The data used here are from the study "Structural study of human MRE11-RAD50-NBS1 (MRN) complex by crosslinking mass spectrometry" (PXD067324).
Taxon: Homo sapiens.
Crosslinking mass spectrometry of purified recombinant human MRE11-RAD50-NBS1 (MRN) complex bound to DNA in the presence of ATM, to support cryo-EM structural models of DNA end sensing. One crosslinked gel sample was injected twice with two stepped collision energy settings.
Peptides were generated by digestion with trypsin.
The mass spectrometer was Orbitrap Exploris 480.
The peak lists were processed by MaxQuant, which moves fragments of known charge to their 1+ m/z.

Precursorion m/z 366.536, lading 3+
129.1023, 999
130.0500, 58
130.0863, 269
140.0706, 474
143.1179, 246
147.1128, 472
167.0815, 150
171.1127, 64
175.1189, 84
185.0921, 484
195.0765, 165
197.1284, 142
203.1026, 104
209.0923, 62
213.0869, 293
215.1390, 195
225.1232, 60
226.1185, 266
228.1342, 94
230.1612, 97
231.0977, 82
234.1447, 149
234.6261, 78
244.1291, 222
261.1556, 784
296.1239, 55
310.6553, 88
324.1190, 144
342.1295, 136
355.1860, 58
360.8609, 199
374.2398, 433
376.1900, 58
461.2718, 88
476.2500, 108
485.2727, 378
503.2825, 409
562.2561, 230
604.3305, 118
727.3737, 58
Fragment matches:
y1 +K: 147.1128
y2 +S: 234.1447
y4 +NL: 461.2718
y6 +EH: 727.3737
b6++: 376.1900
b8++ +LS: 476.2500
y1-H2O: 129.1023
y1-NH3: 130.0863
y6-H2O++: 355.1860
b5-NH3++: 310.6553
p-NH3+++: 360.8609
Peptide: KEIEHNLSK 99%
Mods: none; Formula: C47H80N14O16; Intensity explained: 29%; Cleavages seen: 5 of 8; Cleavage: one end was not made by the enzyme